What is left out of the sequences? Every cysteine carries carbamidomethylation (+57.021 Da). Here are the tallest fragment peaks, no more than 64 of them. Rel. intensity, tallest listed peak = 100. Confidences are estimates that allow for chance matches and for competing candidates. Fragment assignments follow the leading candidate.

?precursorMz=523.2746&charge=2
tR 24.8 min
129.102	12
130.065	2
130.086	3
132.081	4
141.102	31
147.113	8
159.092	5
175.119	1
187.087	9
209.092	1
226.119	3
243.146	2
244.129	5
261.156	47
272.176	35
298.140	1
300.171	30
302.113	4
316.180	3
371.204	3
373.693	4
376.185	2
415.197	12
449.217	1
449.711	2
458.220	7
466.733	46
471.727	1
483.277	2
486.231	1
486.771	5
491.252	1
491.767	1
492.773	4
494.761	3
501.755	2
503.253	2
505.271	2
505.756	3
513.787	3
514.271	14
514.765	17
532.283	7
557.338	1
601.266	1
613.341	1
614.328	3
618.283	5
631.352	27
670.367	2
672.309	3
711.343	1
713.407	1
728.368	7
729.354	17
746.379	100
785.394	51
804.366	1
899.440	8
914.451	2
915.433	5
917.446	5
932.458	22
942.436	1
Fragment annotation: 147.113 y1 +K, 261.156 y2 +N, 376.185 y3 +D, 532.283 y4 +R, 631.352 y5 +V, 316.180 y5²⁺, 746.379 y6 +D, 373.693 y6²⁺, 932.458 y7 +W, 466.733 y7²⁺, 300.171 b2 +LW, 415.197 b3 +D, 514.271 b4 +V, 670.367 b5 +R, 785.394 b6 +D, 899.440 b7 +N, 129.102 y1-H2O, 130.086 y1-NH3, 243.146 y2-H2O, 244.129 y2-NH3, 613.341 y5-H2O, 614.328 y5-NH3, 728.368 y6-H2O, 729.354 y6-NH3, 914.451 y7-H2O, 915.433 y7-NH3, 458.220 y7-NH3²⁺, 272.176 a2, 514.765 prec-NH3²⁺, 302.113 int(WD), 371.204 int(DVR), 486.231 int(DVRD), 159.092 imm. W
Plausible peptides:
- LWDVRDNK (prob. 0.99)
Theoretical neutral mass: 1044.5352 Da
Precursor mass error: -0.6 ppm
Cleavages seen: 7 of 7

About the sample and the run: Sample details: run type: standard. Fragmentation technique: HCD. Material: synthetic peptides.